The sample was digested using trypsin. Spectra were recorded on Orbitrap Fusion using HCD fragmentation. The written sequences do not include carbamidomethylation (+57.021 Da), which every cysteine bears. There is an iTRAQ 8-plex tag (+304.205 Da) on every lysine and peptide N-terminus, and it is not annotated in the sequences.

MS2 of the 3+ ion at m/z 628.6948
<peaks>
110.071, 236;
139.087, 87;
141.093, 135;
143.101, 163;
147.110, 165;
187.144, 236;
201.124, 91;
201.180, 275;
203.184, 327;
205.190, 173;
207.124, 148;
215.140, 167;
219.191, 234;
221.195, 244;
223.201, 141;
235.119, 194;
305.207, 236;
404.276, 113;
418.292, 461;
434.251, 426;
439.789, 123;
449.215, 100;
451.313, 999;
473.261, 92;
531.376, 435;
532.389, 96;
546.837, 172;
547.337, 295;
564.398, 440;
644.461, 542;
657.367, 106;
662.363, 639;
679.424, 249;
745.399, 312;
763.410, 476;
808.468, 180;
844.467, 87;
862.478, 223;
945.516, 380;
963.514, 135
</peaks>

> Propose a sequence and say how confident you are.
ELDTVTLEDIK
Estimated confidence: 99%

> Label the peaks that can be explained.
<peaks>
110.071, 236 ?;
139.087, 87 ?;
141.093, 135 ?;
143.101, 163 ?;
147.110, 165 ?;
187.144, 236 int. TL-CO;
201.124, 91 int. TV;
201.180, 275 ?;
203.184, 327 ?;
205.190, 173 ?;
207.124, 148 ?;
215.140, 167 int. TL;
219.191, 234 ?;
221.195, 244 ?;
223.201, 141 ?;
235.119, 194 ?;
305.207, 236 ?;
404.276, 113 ?;
418.292, 461 ?;
434.251, 426 b1+;
439.789, 123 ?;
449.215, 100 ?;
451.313, 999 y1+;
473.261, 92 ?;
531.376, 435 ?;
532.389, 96 ?;
546.837, 172 ?;
547.337, 295 b2+;
564.398, 440 y2+;
644.461, 542 ?;
657.367, 106 ?;
662.363, 639 b3+;
679.424, 249 y3+;
745.399, 312 b4-H2O+;
763.410, 476 b4+;
808.468, 180 y4+;
844.467, 87 b5-H2O+;
862.478, 223 b5+;
945.516, 380 b6-H2O+;
963.514, 135 b6+
</peaks>

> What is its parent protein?
26S proteasome non-ATPase regulatory subunit 3 (PSMD3, A0A0B8RSC7), residues 66 to 76.

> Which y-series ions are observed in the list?
y1, y2, y3 and y4.